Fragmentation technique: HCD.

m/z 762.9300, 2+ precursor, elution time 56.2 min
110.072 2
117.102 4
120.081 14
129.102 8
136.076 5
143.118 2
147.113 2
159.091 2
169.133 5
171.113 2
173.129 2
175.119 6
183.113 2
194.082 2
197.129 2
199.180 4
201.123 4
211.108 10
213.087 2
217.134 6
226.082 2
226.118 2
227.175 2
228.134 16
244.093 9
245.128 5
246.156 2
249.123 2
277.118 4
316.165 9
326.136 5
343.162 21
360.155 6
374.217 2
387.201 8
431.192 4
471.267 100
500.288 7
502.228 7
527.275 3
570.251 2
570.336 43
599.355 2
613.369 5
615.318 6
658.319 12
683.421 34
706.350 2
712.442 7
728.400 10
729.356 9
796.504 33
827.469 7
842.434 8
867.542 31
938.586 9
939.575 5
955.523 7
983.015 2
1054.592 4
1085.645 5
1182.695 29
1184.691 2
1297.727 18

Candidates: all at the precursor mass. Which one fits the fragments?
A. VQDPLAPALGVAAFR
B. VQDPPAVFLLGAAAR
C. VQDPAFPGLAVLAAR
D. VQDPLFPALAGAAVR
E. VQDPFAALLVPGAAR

Select E (VQDPFAALLVPGAAR).

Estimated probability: 99%
Labelled peaks:
175.119 → y1
246.156 → y2
374.217 → y4
471.267 → y5
570.336 → y6
683.421 → y7
796.504 → y8
867.542 → y9
938.586 → y10
1085.645 → y11
1182.695 → y12
1297.727 → y13
228.134 → b2
343.162 → b3
658.319 → b6
729.356 → b7
842.434 → b8
955.523 → b9
1054.592 → b10
211.108 → b2-17
326.136 → b3-17
570.251 → b5-17
169.133 → int(VP-28)
197.129 → int(VP)
199.180 → int(LL-28)
213.087 → int(DP)
217.134 → int(PF-28)
226.118 → int(PGA)
227.175 → int(LL)
244.093 → int(QD)
245.128 → int(PF)
316.165 → int(PFA)
360.155 → int(DPF)
387.201 → int(PFAA)
431.192 → int(DPFA)
500.288 → int(PFAAL)
613.369 → int(PFAALL)
120.081 → F immonium